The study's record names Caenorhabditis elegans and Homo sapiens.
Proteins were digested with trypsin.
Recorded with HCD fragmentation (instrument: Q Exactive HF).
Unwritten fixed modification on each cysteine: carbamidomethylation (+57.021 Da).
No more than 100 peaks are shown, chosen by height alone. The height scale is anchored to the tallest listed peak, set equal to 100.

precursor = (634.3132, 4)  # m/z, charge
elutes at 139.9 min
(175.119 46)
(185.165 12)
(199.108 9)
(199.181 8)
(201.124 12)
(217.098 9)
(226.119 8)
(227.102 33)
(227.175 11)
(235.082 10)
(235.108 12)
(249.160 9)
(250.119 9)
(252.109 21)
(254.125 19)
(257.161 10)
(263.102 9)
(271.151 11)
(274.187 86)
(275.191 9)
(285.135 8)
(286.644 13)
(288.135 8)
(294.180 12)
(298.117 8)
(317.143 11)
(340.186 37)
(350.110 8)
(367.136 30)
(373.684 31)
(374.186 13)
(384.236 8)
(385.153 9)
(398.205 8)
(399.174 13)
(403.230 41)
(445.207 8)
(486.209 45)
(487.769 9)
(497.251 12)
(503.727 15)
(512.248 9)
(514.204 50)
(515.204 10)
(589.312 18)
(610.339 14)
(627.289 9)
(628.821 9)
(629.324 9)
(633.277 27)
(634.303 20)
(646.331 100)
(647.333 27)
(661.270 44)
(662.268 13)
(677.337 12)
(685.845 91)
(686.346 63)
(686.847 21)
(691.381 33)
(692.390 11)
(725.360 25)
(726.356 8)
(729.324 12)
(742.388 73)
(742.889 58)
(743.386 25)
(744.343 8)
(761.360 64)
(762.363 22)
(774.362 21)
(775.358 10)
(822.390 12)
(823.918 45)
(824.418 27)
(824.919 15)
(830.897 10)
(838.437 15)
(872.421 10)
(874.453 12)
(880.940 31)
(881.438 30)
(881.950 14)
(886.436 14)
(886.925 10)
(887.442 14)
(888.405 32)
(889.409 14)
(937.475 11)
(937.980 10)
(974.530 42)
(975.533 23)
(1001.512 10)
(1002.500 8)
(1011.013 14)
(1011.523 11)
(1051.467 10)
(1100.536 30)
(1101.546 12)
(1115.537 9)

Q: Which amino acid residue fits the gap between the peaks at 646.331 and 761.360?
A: Gap 115.029: aspartate (D), residue mass 115.027.

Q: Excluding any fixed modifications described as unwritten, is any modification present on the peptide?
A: No, there is none to report.

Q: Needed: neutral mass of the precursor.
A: It is 2533.224 Da, since (m/z − 1.00728) × 4 gives that value.

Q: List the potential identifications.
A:
#1 FDNHFINYLNRPEIDGWEVR: 0.99

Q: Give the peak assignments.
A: [(175.119, "y1"), (199.108, "int PE-CO"), (227.102, "int PE"), (235.108, "a2"), (252.109, "int NH"), (257.161, "y2-NH3"), (263.102, "b2"), (271.151, "int NR"), (274.187, "y2"), (275.191, "y2 M+1"), (285.135, "int HF"), (286.644, "y4-NH3 2+"), (340.186, "int PEI"), (367.136, "int DNH"), (384.236, "int LNR"), (403.230, "y3"), (486.209, "a4"), (497.251, "int NRPE"), (514.204, "b4"), (515.204, "b4 M+1"), (589.312, "y4"), (628.821, "y10 2+"), (629.324, "y10 2+ M+1"), (633.277, "a5"), (646.331, "y5"), (647.333, "y5 M+1"), (661.270, "b5"), (662.268, "b5 M+1"), (677.337, "y11-NH3 2+"), (685.845, "y11 2+"), (686.346, "y11 2+ M+1"), (686.847, "y11 2+ M+2"), (742.388, "y12 2+"), (742.889, "y12 2+ M+1"), (743.386, "y12 2+ M+2"), (761.360, "y6"), (762.363, "y6 M+1"), (774.362, "b6"), (822.390, "b13-NH3 2+"), (823.918, "y13 2+"), (824.418, "y13 2+ M+1"), (824.919, "y13 2+ M+2"), (830.897, "b13 2+"), (872.421, "y14-NH3 2+"), (874.453, "y7"), (880.940, "y14 2+"), (881.438, "y14 2+ M+1"), (888.405, "b7"), (889.409, "b7 M+1"), (937.475, "y15 2+"), (937.980, "y15 2+ M+1"), (1002.500, "y16-NH3 2+"), (1011.013, "y16 2+"), (1011.523, "y16 2+ M+1"), (1051.467, "b8"), (1100.536, "y9"), (1101.546, "y9 M+1")]

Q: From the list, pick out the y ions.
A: y1, y2, y3, y4, y5, y6, y7, y9, y10, y11, y12, y13, y14, y15 and y16.

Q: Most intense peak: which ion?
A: The signal at m/z 646.331 corresponds to y5, namely the last 5 residues (GWEVR), charge 1+.